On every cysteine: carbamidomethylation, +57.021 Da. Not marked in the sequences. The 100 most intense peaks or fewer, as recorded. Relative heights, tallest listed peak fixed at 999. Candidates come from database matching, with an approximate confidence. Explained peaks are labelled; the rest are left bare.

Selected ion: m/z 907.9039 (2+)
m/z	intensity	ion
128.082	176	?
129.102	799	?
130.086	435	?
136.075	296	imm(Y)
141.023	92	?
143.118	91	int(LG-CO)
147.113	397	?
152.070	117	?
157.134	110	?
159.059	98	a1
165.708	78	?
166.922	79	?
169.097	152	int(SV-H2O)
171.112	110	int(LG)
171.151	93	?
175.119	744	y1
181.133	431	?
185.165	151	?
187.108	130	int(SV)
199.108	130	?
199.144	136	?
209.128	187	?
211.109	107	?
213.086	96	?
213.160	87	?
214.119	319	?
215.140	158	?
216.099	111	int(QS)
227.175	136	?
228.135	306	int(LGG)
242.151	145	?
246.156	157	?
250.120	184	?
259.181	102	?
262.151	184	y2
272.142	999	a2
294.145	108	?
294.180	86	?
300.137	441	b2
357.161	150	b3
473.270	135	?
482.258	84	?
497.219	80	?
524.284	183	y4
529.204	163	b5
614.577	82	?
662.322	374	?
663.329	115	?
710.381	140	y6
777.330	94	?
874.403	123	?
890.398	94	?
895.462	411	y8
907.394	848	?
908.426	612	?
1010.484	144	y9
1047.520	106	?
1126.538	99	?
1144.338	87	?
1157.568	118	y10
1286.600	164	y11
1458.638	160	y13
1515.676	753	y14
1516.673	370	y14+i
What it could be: {"[Delta:H(2)C(2)]-CLGGDEFDGQSVYVSR": 0.85, "another sequence or form": 0.15}
Modifications: an acetaldehyde adduct on the N-terminus
Precursor mass error: -0.5 ppm
Matched intensity: 44%
Cleavages seen: 10 of 15
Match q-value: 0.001
Protein: NAD(P)-binding domain-containing protein (A0A674H3V4)
Protein positions: 227-242
Taxon: Taeniopygia guttata
Precursor neutral mass: 1813.793 Da
Order not shown by the fragments: C1-L2, G4-D5, G9-Q10, S11-V12, Y13-V14

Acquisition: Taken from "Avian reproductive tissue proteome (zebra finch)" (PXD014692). Organism(s): Taeniopygia guttata. Conditions of this sample: run type: fraction series; extract: RIPA buffer protein extract, SDS-PAGE in-gel tryptic digest. The protease here was trypsin. Recorded with HCD fragmentation (instrument: Q Exactive).